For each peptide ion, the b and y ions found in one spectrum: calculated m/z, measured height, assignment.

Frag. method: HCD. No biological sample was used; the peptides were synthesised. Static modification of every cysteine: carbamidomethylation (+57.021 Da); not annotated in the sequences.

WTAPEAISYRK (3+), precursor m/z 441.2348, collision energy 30
```text
147.113  33 <y1>
233.642  11 <y3++>
277.158  56 <y4++>
288.134  17 <b2>
303.214  17 <y2>
333.700  62 <y5++>
359.171  14 <b3>
369.219  63 <y6++>
433.740  32 <y7++>
456.224  10 <b4>
466.277  124 <y3>
482.267  999 <y8++>
517.785  144 <y9++>
553.309  855 <y4>
585.267  36 <b5>
656.304  17 <b6>
666.393  270 <y5>
737.430  336 <y6>
866.473  162 <y7>
963.526  161 <y8>
```

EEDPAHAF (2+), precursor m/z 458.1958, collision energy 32
```text
166.086  252 <y1>
237.123  95 <y2>
259.092  60 <b2>
271.640  848 <y5++>
329.153  109 <y6++>
374.182  508 <y3>
445.219  272 <y4>
542.272  999 <y5>
657.299  327 <y6>
750.305  15 <b7>
786.342  36 <y7>
```

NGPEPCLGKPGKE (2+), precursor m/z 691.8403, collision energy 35
```text
172.072  78 <b2>
269.124  274 <b3>
276.155  105 <y2>
333.177  101 <y3>
398.167  87 <b4>
430.230  759 <y4>
444.734  43 <y8++>
493.260  675 <y9++>
558.325  106 <y5>
606.308  27 <y11++>
615.346  252 <y6>
634.819  24 <y12++>
728.430  231 <y7>
888.461  171 <y8>
985.514  999 <y9>
1114.556  46 <y10>
1211.609  23 <y11>
```

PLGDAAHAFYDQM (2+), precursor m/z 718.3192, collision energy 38
```text
150.058  370 <y1>
211.144  579 <b2>
268.166  170 <b3>
278.117  134 <y2>
331.666  999 <b7++>
367.185  743 <b8++>
383.193  516 <b4>
393.144  53 <y3>
440.719  193 <b9++>
454.230  187 <b5>
522.251  13 <b10++>
525.267  375 <b6>
527.227  11 <y9++>
556.207  15 <y4>
579.764  102 <b11++>
662.326  524 <b7>
703.276  11 <y5>
733.363  451 <b8>
880.431  204 <b9>
911.372  60 <y7>
982.409  14 <y8>
1043.495  63 <b10>
1053.446  15 <y9>
1158.521  126 <b11>
1225.494  40 <y11>
1338.578  25 <y12>
```

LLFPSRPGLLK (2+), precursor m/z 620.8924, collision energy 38
```text
147.113  112 <y1>
227.175  365 <b2>
260.197  50 <y2>
434.274  199 <y8++>
507.808  103 <y9++>
527.355  90 <y5>
770.488  91 <y7>
867.541  999 <y8>
981.588  36 <b9>
1014.609  460 <y9>
1094.672  13 <b10>
1127.693  76 <y10>
```

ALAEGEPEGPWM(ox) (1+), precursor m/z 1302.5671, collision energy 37
```text
166.053  174 <y1>
185.128  271 <b2>
256.166  64 <b3>
352.133  653 <y2>
449.185  997 <y3>
506.207  999 <y4>
635.249  62 <y5>
732.302  498 <y6>
```

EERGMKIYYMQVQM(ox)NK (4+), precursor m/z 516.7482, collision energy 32
```text
131.081  15 <y2++>
147.113  375 <y1>
261.156  260 <y2>
268.628  57 <y4++>
318.163  97 <y5++>
366.179  56 <b6++>
408.191  561 <y3>
415.194  58 <b3>
422.721  51 <b7++>
447.712  150 <y7++>
504.253  305 <b8++>
529.244  119 <y8++>
536.250  809 <y4>
585.784  644 <b9++>
603.255  383 <b5>
635.318  999 <y5>
651.305  402 <b10++>
715.334  184 <b11++>
731.350  282 <b6>
731.365  282 <y11++>
763.377  157 <y6>
844.435  240 <b7>
894.417  127 <y7>
1007.498  130 <b8>
1057.480  30 <y8>
1170.561  36 <b9>
```

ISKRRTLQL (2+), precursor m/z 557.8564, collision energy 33
```text
260.160  27 <y2>
371.738  27 <b6++>
428.280  34 <b7++>
457.798  48 <y7++>
492.309  99 <b8++>
501.314  999 <y8++>
630.393  33 <y5>
```